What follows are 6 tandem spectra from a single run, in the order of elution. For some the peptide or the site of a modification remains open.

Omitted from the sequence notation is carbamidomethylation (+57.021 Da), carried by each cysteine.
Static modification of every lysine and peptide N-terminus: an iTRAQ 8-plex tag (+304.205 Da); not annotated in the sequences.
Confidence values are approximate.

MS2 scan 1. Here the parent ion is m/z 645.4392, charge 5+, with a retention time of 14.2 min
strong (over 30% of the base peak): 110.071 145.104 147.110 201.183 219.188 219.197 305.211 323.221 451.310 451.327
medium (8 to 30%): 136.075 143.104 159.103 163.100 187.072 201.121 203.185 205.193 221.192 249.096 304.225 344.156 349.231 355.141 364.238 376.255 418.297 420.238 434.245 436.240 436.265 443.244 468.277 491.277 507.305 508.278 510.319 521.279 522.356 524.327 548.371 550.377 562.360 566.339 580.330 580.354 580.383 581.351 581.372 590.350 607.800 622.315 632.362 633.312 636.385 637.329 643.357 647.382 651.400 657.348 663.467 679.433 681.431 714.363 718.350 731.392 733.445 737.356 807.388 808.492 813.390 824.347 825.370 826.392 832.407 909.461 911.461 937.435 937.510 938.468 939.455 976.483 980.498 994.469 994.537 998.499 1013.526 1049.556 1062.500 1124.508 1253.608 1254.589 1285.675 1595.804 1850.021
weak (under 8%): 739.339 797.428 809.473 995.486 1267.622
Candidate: not identified

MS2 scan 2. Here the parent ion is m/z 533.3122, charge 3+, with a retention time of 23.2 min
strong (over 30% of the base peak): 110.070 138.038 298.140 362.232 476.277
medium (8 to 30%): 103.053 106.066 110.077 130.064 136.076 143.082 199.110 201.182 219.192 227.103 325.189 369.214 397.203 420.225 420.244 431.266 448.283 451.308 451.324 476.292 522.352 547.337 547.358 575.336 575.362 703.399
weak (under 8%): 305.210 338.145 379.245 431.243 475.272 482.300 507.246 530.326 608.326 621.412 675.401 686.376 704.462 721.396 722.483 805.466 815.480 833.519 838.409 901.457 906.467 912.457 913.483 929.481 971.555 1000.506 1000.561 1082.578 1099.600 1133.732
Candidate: no confident match

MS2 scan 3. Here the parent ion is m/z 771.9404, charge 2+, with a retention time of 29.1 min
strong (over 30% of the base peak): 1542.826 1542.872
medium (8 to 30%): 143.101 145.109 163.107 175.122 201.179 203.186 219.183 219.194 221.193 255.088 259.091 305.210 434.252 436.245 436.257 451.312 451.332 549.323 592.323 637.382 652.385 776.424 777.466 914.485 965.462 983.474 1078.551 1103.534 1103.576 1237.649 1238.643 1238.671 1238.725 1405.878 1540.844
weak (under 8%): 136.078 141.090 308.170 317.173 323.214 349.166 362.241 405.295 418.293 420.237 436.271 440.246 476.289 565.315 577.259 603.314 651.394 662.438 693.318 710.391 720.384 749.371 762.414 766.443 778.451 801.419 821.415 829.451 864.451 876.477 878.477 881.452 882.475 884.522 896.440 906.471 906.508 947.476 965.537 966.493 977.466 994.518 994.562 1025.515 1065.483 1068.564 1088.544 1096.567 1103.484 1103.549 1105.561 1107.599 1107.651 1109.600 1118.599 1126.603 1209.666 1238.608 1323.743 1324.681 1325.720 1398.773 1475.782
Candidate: unknown

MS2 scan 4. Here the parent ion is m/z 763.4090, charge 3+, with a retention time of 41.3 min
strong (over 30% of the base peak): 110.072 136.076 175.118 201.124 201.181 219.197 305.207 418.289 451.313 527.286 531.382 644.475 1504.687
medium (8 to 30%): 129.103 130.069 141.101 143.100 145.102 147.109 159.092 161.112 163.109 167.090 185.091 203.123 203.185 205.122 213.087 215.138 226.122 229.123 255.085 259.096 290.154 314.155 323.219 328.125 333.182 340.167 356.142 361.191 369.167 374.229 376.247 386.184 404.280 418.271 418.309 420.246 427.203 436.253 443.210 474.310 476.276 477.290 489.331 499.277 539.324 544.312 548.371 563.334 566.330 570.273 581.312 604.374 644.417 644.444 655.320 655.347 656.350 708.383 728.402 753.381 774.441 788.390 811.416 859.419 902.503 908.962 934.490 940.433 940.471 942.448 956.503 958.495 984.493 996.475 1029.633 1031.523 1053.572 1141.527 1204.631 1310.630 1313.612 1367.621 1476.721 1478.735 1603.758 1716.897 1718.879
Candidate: LLLPSSGGVEEEEGLSLVR
ID confidence: 75%
Peak assignments: {"y1 +R": 175.118, "y4 +SLV": 474.310, "y6 +GL": 644.417, "y8 +EE": 902.503, "y9 +E": 1031.523, "b1 +L": 418.289, "b2 +L": 531.382, "b3 +L": 644.475, "b8": 1029.633}

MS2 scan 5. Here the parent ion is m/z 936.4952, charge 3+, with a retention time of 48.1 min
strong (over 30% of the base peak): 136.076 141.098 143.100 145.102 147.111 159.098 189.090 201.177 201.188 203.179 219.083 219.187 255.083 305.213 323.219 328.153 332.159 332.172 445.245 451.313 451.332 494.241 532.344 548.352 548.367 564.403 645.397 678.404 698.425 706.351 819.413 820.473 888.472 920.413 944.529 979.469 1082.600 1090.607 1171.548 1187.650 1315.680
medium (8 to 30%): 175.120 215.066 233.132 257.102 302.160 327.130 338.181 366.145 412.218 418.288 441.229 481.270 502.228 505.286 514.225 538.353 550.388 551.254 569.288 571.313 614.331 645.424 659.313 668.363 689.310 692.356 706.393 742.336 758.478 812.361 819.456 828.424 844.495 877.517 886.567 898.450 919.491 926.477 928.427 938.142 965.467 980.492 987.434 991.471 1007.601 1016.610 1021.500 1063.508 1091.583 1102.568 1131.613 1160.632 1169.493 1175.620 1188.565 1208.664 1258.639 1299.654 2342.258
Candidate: ELANSLASHCPYEVPIASIK
ID confidence: 20%
Alternative assignments: HISRVSCNGGDDNIISKGNR (10%)
Peak assignments for the first candidate: {"y1 +K": 451.313, "y2 +I": 564.403, "y5++ +IAS": 418.288, "y19++": 1187.650, "b5": 819.456, "b8 +LAS": 1090.607, "b9++ +H": 614.331, "imm. Y": 136.076, "intact tag": 305.213}

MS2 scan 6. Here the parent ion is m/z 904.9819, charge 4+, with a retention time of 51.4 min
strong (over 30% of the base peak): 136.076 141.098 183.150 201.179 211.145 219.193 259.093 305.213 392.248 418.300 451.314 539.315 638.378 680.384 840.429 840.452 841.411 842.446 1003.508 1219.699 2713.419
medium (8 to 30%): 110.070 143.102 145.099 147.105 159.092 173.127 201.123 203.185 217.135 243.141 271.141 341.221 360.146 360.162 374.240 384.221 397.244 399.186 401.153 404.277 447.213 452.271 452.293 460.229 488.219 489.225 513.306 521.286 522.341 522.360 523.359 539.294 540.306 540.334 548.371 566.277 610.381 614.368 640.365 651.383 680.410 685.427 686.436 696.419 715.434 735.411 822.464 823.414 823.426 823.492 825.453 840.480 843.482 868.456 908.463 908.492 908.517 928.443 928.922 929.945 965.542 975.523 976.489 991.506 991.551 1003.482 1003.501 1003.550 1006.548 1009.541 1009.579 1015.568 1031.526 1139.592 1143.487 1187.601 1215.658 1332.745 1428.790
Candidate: FIDLDTPLLLSEDPVHEGYEVSGATYK
ID confidence: 90%
PTMs: only the fixed ones
Share of listed intensity explained: 17%
Protein: Dipeptide epimerase (Ahy_A03g010263, A0A445DM66)
Peak assignments: {"y1 +K": 451.314, "y2 +Y": 614.368, "y3 +T": 715.434, "y5 +GA": 843.482, "b1 +F": 452.271, "b3 +ID": 680.384, "b5 +LD": 908.492, "b6 +T": 1009.541, "b9 +PLL": 1332.745, "b18-H2O++": 1139.592, "imm. H": 110.070, "imm. Y": 136.076}
Probably co-isolated: SFVSDYPIVSIEDPFDQDDWEHYAK, charge 4, m/z 903.45; its peaks: b3 638.378, y4 822.464, b5 840.429, b6 1003.501

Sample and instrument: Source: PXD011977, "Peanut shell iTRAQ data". The sample was obtained from Arachis hypogaea. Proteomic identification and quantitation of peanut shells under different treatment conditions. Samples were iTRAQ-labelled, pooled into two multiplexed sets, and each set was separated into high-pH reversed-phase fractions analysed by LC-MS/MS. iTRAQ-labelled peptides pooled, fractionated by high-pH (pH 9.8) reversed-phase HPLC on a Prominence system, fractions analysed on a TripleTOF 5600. Sample conditions: run type: fraction series; material: shell; extract: high-pH reversed-phase peptide fraction; itraq channels: mixed treatment conditions. Digested with trypsin. MS/MS acquired on TripleTOF 5600.